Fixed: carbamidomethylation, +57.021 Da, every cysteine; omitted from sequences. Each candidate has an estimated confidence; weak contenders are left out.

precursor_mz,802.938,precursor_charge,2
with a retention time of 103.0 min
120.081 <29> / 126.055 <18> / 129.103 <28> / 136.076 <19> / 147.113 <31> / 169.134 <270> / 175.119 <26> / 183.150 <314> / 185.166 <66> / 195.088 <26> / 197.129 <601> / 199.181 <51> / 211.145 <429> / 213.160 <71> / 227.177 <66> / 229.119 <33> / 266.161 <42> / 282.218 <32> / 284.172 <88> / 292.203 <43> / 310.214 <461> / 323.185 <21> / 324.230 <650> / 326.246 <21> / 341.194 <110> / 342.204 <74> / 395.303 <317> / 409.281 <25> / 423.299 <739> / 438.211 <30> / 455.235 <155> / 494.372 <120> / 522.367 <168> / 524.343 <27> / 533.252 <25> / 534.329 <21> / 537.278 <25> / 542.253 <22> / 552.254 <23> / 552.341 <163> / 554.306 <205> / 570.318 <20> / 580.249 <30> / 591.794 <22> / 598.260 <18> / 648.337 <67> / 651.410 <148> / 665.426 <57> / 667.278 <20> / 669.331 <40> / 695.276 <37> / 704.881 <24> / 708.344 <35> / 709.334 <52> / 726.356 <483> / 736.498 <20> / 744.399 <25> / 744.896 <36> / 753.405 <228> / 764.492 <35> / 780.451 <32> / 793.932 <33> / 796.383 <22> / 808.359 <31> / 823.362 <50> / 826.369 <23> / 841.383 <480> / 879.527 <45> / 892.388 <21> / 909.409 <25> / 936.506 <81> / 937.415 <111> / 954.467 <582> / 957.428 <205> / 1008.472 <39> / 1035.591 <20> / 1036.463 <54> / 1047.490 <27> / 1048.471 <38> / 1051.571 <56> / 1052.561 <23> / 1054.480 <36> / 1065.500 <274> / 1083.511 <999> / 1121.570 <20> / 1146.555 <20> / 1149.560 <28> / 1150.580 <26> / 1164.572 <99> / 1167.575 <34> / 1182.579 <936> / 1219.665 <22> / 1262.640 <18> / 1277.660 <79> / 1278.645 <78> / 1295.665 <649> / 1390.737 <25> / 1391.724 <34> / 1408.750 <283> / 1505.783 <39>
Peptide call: VPILVELDGDVNGHK
Chance of being right: 99%
Alternative assignments: nothing close
Modified residues: none; Molecular formula: C71H117N19O23; Calculated monoisotopic mass: 1603.8570 Da; Matched intensity: 89%; Bond coverage: 14 of 14; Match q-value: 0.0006; Observed mass: 1603.861 Da
Fragment ions:
- y1 +K, 147.113
- y2 +H, 284.172
- y3 +G, 341.194
- y4 +N, 455.235
- y5 +V, 554.306
- y6 +D, 669.331
- y7 +G, 726.356
- y8 +D, 841.383
- y9 +L, 954.467
- y10 +E, 1083.511
- y10^2, 542.253
- y11 +V, 1182.579
- y11^2, 591.794
- y12 +L, 1295.665
- y12^2, 648.337
- y13 +I, 1408.750
- y13^2, 704.881
- y14^2 +P, 753.405
- b2 +VP, 197.129
- b3 +I, 310.214
- b4 +L, 423.299
- b5 +V, 522.367
- b6 +E, 651.410
- b7 +L, 764.492
- b8 +D, 879.527
- b10 +GD, 1051.571
- y1-18, 129.103
- y2-18, 266.161
- y3-18, 323.185
- y4-17, 438.211
- y5-17, 537.278
- y7-18, 708.344
- y7-17, 709.334
- y10-18, 1065.500
- y10-18^2, 533.252
- y11-18, 1164.572
- y12-18, 1277.660
- y12-17, 1278.645
- y13-18, 1390.737
- y13-17, 1391.724
- y14-18^2, 744.399
- y14-17^2, 744.896
- b3-18, 292.203
- a2, 169.134
- a3, 282.218
- a4, 395.303
- a5, 494.372
- a7, 736.498
- prec-18^2, 793.932
- internal-PI-28, 183.150
- internal-LV-28, 185.166
- internal-GH, 195.088
- internal-IL-28, 199.181
- internal-PI, 211.145
- internal-LV, 213.160
- internal-IL, 227.177
- internal-VE, 229.119
- internal-PIL, 324.230
- internal-ILV, 326.246
- internal-LVE, 342.204
- internal-PILVE, 552.341
- internal-PILVEL, 665.426

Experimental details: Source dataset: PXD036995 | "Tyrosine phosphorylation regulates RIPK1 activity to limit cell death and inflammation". Species of origin: Homo sapiens. Digestion of the proteins employed trypsin. Data were collected with HCD fragmentation on Orbitrap Fusion.